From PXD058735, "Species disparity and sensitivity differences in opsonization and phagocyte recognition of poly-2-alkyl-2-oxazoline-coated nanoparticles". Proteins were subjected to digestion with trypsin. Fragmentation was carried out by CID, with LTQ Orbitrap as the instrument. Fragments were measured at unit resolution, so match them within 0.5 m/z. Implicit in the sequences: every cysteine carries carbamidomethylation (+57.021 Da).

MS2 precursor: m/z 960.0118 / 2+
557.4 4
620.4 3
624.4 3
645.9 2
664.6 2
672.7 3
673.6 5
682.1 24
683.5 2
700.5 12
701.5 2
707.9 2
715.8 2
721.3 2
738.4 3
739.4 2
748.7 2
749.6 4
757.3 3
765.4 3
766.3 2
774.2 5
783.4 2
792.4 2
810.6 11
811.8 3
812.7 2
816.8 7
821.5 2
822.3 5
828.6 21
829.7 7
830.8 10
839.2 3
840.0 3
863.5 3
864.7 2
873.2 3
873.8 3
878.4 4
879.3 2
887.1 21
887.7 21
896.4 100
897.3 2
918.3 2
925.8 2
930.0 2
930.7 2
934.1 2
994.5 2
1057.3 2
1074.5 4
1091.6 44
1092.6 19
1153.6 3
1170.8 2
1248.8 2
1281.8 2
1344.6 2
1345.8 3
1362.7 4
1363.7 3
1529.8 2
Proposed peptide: YNWRENLDRDIALLK - 0.99
Elemental formula: C86H135N25O25 | Calculated monoisotopic mass: 1918.0061 Da | Error: +1.5 ppm | Cleavages seen: 7 of 14 | Residues whose order the peaks leave open: Y1-R4, L7-D8, R9-D10, I11-L13
Fragment ions: 557.4 [y5] | 620.4 [b4] | 682.1 [b10++] | 749.6 [b5] | 810.6 [y7-H2O] | 811.8 [y7-H2O M+1] | 828.6 [y7] | 829.7 [y7 M+1] | 830.8 [b13++] | 863.5 [b6] | 864.7 [b6 M+1] | 887.1 [b14++] | 1074.5 [b8-NH3] | 1091.6 [b8] | 1092.6 [b8 M+1] | 1170.8 [y10] | 1281.8 [y11-H2O] | 1344.6 [b10-H2O] | 1345.8 [b10-NH3] | 1362.7 [b10] | 1363.7 [b10 M+1] | 1529.8 [b12-NH3]